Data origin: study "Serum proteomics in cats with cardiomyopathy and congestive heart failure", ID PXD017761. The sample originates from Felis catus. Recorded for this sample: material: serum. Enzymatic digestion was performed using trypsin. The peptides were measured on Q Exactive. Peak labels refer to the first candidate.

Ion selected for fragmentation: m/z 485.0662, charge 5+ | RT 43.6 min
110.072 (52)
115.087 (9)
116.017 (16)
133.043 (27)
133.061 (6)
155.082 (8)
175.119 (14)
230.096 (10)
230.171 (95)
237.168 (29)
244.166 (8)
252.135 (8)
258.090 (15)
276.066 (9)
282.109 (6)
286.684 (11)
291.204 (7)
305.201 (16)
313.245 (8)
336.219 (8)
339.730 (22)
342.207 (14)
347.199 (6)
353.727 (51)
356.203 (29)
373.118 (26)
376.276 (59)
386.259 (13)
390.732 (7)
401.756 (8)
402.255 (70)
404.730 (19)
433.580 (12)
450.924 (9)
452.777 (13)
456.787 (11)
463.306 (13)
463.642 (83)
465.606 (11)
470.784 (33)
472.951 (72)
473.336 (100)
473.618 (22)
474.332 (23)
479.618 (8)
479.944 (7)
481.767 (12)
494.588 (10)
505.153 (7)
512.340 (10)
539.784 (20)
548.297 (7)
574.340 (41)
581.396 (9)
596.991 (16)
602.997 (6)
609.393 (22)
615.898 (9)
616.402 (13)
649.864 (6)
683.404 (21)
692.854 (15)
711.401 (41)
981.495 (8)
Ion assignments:
- imm(H), 110.07
- imm(C(cam)), 133.04
- tag ion, 230.17
- y2++, 237.17
- PPG internal, 252.14
- b4-H2O++, 347.20
- b4++, 356.20
- PC(cam)D internal, 373.12
- y1, 376.28
- b5++, 404.73
- b9+++, 472.95
- b7++, 481.77
- GPK(tmt) internal, 512.34
- b3, 574.34
- b12+++, 596.99
- PGPK(tmt) internal, 609.39
- a4, 683.40
- b4, 711.40
Match: K(tmt)TDHPPGPK(tmt)PC(cam)DC(cam)PK(tmt) (45%) / (tmt)-KTDHPPGPK(tmt)PC(cam)DC(cam)PK(tmt) (45%)